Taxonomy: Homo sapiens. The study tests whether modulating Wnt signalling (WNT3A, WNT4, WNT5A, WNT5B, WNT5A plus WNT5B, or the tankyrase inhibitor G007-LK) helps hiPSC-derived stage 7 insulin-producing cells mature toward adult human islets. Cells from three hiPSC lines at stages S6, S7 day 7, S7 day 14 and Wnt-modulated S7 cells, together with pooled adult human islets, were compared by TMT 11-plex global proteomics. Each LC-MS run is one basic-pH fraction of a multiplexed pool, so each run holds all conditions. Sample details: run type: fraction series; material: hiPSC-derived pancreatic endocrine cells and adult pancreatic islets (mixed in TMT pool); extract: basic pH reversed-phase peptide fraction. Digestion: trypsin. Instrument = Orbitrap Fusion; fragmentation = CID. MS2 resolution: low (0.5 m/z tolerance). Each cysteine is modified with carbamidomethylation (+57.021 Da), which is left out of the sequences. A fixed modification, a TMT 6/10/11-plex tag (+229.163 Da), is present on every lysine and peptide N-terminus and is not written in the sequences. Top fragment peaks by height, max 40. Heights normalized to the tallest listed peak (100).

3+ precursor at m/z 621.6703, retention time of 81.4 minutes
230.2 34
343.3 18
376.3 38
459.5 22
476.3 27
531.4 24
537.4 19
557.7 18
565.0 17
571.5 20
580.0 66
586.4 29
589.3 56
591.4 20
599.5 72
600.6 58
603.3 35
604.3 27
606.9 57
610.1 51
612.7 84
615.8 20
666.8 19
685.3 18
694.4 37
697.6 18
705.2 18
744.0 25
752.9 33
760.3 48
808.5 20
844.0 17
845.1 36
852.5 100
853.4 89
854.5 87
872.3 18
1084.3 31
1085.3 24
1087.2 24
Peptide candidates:
  MDNDRVVSSVATALR, 90%
Modifications: only the fixed ones | Theoretical neutral mass: 1861.9883 Da | Error: +0.4 ppm | Share of listed intensity explained: 22% | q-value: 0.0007 | Observed mass: 1861.989 Da | Residues the ladder does not order: M1-D2, N3-D4, R5-V10, A11-T12, A13-L14
Fragment ions: 476.3 [b2], 531.4 [y5], 565.0 [b8-H2O^2], 580.0 [y11^2], 615.8 [precursor-H2O^3], 666.8 [b10^2], 694.4 [y13^2], 705.2 [b4], 744.0 [b12-H2O^2], 752.9 [b12^2], 845.1 [b14^2]